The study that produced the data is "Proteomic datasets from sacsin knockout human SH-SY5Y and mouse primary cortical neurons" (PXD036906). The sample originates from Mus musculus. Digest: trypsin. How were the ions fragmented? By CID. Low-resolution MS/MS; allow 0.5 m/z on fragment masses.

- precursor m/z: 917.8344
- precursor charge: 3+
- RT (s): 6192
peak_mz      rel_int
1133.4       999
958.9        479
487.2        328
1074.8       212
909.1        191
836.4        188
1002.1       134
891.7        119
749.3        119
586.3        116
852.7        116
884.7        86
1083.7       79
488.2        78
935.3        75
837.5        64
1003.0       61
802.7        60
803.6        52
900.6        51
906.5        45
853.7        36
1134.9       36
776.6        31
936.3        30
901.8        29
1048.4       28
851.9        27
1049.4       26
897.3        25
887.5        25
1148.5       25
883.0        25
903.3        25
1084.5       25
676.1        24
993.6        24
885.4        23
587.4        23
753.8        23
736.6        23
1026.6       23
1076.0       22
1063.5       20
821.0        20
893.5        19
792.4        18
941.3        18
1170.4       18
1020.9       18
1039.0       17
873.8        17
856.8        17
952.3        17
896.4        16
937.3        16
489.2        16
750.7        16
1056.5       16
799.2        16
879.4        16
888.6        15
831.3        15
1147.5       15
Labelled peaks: y4 (487.2); y5 +V (586.3); y6 +Y (749.3); y7 +S (836.4); b15++ (852.7); b16++ +L (909.1); b17++ +V (958.9); b18++ +S (1002.1); b19++ +Y (1083.7); b20++ +V (1133.4); y4 isotope (488.2); y5 isotope (587.4); y7 isotope (837.5)
Shortlist:
1) [TMT6plex]-VHPIPLESGGSSDVVLVSYVPSQR	0.90
Chemical formula: C120[13C]4H200N31[15N]O38
Calculated monoisotopic mass: 2750.4806 Da
Matched intensity: 64%
Bond coverage: 6 of 23
Neutral mass: 2750.481 Da